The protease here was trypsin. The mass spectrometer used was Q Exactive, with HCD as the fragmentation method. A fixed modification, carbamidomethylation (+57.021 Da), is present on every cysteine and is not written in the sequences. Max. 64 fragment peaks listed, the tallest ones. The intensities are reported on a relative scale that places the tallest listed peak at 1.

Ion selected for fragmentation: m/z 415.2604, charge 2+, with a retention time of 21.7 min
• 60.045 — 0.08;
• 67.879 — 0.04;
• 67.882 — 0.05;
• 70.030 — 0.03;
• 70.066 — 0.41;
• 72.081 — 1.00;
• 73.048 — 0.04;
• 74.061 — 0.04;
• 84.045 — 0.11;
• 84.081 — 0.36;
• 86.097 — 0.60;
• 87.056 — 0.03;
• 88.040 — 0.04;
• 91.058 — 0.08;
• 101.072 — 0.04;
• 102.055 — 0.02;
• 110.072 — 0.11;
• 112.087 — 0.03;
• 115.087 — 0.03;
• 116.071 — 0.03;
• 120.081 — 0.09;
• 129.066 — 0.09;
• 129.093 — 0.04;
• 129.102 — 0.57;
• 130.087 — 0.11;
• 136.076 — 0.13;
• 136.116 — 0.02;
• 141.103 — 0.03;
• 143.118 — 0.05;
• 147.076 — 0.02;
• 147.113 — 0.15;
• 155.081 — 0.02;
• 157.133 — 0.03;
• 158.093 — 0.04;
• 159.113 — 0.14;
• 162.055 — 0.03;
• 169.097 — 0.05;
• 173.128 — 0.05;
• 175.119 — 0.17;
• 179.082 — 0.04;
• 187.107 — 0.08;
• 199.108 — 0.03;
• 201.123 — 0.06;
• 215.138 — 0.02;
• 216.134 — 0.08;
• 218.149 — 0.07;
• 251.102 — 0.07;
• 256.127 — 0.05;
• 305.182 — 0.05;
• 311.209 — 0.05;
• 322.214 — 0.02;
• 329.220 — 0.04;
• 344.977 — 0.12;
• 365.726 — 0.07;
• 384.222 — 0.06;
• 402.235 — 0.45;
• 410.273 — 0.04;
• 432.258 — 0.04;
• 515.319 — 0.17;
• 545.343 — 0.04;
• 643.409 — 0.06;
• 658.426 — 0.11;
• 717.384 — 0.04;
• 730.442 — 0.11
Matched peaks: 60.045 (imm. S) | 70.066 (imm. P) | 72.081 (imm. V) | 84.081 (imm. K-NH3) | 86.097 (imm. L/I) | 129.102 (y1-H2O) | 130.087 (y1-NH3) | 147.113 (y1) | 159.113 (a2) | 169.097 (b2-H2O) | 187.107 (b2) | 201.123 (y2-NH3) | 216.134 (internal SK) | 218.149 (y2) | 256.127 (internal PSA) | 305.182 (y3) | 311.209 (internal SKL-H2O) | 322.214 (y6++) | 329.220 (internal SKL) | 365.726 (y7++) | 384.222 (y4-H2O) | 402.235 (y4) | 410.273 (b4-H2O) | 515.319 (y5) | 643.409 (y6) | 730.442 (y7)
Ranking:
1) VSKLPSAK [very high]
Formula: C37H68N10O11
Intensity explained: 71%
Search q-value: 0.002
Precursor neutral mass: 828.506 Da